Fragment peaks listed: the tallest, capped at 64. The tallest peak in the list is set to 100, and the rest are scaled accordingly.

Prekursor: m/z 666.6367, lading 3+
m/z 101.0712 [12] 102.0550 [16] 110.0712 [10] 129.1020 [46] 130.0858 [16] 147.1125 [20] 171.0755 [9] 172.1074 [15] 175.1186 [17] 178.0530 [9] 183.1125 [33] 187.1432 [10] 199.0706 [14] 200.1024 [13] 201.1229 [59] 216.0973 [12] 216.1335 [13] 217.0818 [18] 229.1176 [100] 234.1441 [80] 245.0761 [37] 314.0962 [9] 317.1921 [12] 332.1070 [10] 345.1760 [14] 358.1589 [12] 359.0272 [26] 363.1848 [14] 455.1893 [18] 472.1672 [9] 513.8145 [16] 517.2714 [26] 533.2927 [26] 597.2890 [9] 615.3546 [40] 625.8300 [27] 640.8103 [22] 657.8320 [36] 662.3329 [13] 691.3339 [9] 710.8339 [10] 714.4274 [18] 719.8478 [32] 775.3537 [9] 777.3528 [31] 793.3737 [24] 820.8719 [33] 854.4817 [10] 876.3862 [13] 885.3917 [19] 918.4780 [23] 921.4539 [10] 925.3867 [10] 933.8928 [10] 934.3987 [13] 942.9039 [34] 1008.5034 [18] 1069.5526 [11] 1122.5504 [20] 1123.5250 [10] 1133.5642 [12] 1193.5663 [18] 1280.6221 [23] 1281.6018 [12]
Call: IDESDGTSANSKMEGLESK - confident, 99%
Precursor error: -0.6 ppm; Share of listed intensity explained: 66%; Bond coverage: 17 of 18; Source protein: Cylicin-1 (CYLC1, P35663); Protein positions: 558-576; Protein's organism: Homo sapiens; Precursor neutral mass: 1996.888 Da
Fragment matches:
m/z 101.0712 [12] [?] 102.0550 [16] [immonium E] 110.0712 [10] [?] 129.1020 [46] [y1-H2O] 130.0858 [16] [y1-NH3] 147.1125 [20] [y1] 171.0755 [9] [?] 172.1074 [15] [?] 175.1186 [17] [?] 178.0530 [9] [?] 183.1125 [33] [?] 187.1432 [10] [?] 199.0706 [14] [int(ES-H2O)] 200.1024 [13] [?] 201.1229 [59] [a2] 216.0973 [12] [?] 216.1335 [13] [y2-H2O] 217.0818 [18] [int(ES)] 229.1176 [100] [b2] 234.1441 [80] [y2] 245.0761 [37] [int(DE)] 314.0962 [9] [int(DES-H2O)] 317.1921 [12] [?] 332.1070 [10] [int(DES)] 345.1760 [14] [y3-H2O] 358.1589 [12] [b3] 359.0272 [26] [?] 363.1848 [14] [y3] 455.1893 [18] [?] 472.1672 [9] [?] 513.8145 [16] [?] 517.2714 [26] [?] 533.2927 [26] [y5] 597.2890 [9] [y11++] 615.3546 [40] [?] 625.8300 [27] [?] 640.8103 [22] [y12++] 657.8320 [36] [?] 662.3329 [13] [y6] 691.3339 [9] [y13++] 710.8339 [10] [y14-H2O++] 714.4274 [18] [?] 719.8478 [32] [y14++] 775.3537 [9] [y7-H2O] 777.3528 [31] [y15++] 793.3737 [24] [y7] 820.8719 [33] [y16++] 854.4817 [10] [?] 876.3862 [13] [y17-H2O++] 885.3917 [19] [y17++] 918.4780 [23] [?] 921.4539 [10] [y8] 925.3867 [10] [?] 933.8928 [10] [y18-H2O++] 934.3987 [13] [y18-NH3++] 942.9039 [34] [y18++] 1008.5034 [18] [y9] 1069.5526 [11] [?] 1122.5504 [20] [y10] 1123.5250 [10] [?] 1133.5642 [12] [?] 1193.5663 [18] [y11] 1280.6221 [23] [y12] 1281.6018 [12] [?]

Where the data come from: The sample material stems from Homo sapiens. Sample conditions: material: ejaculated spermatozoa. Digestion protease: trypsin. Fragmented by HCD.